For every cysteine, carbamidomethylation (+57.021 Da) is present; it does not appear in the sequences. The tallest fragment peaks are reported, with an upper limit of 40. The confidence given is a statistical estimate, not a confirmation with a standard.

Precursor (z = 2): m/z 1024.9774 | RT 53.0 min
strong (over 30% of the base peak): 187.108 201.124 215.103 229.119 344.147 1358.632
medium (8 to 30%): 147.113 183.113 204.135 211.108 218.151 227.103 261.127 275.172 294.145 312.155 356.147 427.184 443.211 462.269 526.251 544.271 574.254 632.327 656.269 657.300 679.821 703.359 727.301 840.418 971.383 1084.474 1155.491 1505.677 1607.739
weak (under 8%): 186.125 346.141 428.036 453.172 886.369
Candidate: DVEVTFPEEYHAEDLAGK
Posterior probability: 0.99
Modified residues: none
Molecular formula: C91H133N21O33
Precursor error: +1.4 ppm
Explained intensity: 74%
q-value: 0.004
Precursor neutral mass: 2047.940 Da
Assignments:
b3: 344.147
a2: 187.108
b2: 215.103
y12: 1358.632
int. VT: 201.124
int. VE: 229.119
y7: 703.359
y2: 204.135
b5-H2O: 526.251
y8: 840.418
b4: 443.211
y3: 275.172
y1: 147.113
int. PEEYH: 656.269
y12(2+): 679.821
int. VT-H2O: 183.113
y13: 1505.677
y6: 632.327
int. VE-H2O: 211.108
int. PE: 227.103
b5: 544.271
int. PEE: 356.147
y2-H2O: 186.125
int. HAED: 453.172

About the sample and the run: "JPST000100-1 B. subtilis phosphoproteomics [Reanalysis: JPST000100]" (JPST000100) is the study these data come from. The sample was obtained from Bacillus subtilis. The sample: extract: phosphopeptide enrichment. Peptides were generated by digestion with trypsin. Recorded on TripleTOF 5600.